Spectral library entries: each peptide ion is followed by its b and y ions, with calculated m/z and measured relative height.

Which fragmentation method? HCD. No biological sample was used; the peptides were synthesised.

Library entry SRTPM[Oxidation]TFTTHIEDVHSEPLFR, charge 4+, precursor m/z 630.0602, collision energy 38
175.119	34	y1
244.140	5	b2
266.666	5	y4++
295.142	7	b5++
322.187	3	y2
345.188	14	b3
443.233	28	y7++
492.767	10	y8++
532.324	93	y4
588.777	6	b10++
589.276	21	b5
661.367	20	y5
671.344	6	y11++
690.324	13	b6
739.873	5	y12++
748.399	100	y6
767.354	38	b13++
790.397	5	y13++
816.888	12	b14++
837.392	5	b7
885.458	21	y7
984.526	5	y8
1039.488	15	b9
1099.553	5	y9
1228.596	16	y10
1341.680	7	y11

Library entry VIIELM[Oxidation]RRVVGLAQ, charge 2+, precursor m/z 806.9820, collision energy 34
147.076	97	y1
213.160	100	b2
218.114	89	y2
326.244	25	b3
331.198	8	y3
388.219	13	y4
449.783	17	y8++
455.286	36	b4
487.287	7	y5
514.308	13	b8++
563.842	5	b9++
568.370	8	b5
579.842	20	y10++
698.429	4	b12++
733.947	30	b13++
742.457	25	y7
757.448	5	y13++
898.558	5	y8

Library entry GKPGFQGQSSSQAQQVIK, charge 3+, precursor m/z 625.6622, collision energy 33
147.113	45	y1
186.124	100	b2
260.197	33	y2
283.176	2	b3
343.713	2	y6++
359.265	19	y3
407.743	1	y7++
444.222	2	b9++
451.259	4	y8++
487.324	23	y4
487.738	1	b10++
615.382	32	y5
630.802	2	b13++
672.346	7	b7
686.420	98	y6
694.831	1	b14++
758.861	2	b15++
768.394	3	y14++
800.405	17	b8
808.395	3	b16++
814.478	31	y7
845.431	19	y16++
887.437	13	b9
901.510	45	y8
974.469	8	b10
988.542	20	y9
1061.501	8	b11
1075.574	21	y10
1189.560	3	b12
1260.654	7	y12

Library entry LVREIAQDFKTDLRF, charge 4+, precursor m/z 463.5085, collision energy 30
166.086	3	y1
213.160	6	b2
218.139	2	y3++
249.655	12	b4++
306.197	6	b5++
322.187	4	y2
341.716	3	b6++
369.261	7	b3
390.224	27	y6++
435.271	100	y3
463.259	10	b8++
463.758	62	y7++
498.303	50	b4
521.272	29	y8++
546.958	35	y13+++
550.298	22	y4
579.981	95	y14+++
585.301	26	y9++
611.388	46	b5
620.820	37	y10++
651.346	87	y5
677.362	3	y11++
682.425	28	b6
779.441	21	y6
925.510	4	b8
926.509	11	y7
1041.536	8	y8

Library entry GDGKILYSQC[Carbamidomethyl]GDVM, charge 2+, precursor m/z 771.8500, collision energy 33
150.058	53	y1
173.056	10	b2
249.127	38	y2
358.172	21	b4
471.256	72	b5
561.766	8	b10++
581.206	19	y5
584.340	100	b6
647.790	4	b12++
709.264	5	y6
747.404	97	b7
834.436	21	b8
962.494	26	b9
1122.525	15	b10
1179.546	5	b11
1294.573	46	b12
1393.642	4	b13

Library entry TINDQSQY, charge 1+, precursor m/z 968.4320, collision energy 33
215.139	100	b2
310.140	32	y2
329.182	50	b3
397.172	17	y3
444.209	91	b4
525.230	19	y4
572.267	25	b5
659.299	31	b6
754.300	12	y6

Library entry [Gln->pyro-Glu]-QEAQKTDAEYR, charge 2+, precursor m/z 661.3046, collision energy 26
175.119	13	y1
241.082	3	b2
312.119	13	b3
338.182	33	y2
440.178	18	b4
441.719	24	y7++
467.225	12	y3
505.749	9	y8++
538.262	37	y4
541.267	35	y9++
568.273	6	b5
653.289	61	y5
669.320	15	b6
754.337	100	y6
784.347	17	b7
855.384	4	b8
882.432	40	y7
984.427	10	b9
1010.490	3	y8
1147.490	3	b10

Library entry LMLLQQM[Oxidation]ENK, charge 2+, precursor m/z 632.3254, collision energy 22
147.113	8	y1
245.132	100	b2
261.156	12	y2
358.216	76	b3
390.198	9	y3
397.179	5	y6++
453.721	8	y7++
471.300	25	b4
510.263	87	y8++
537.234	18	y4
575.783	26	y9++
599.359	15	b5
665.292	40	y5
727.417	8	b6
793.351	84	y6
874.453	5	b7
906.435	76	y7
1003.495	9	b8
1019.519	88	y8
1117.538	5	b9
1150.559	6	y9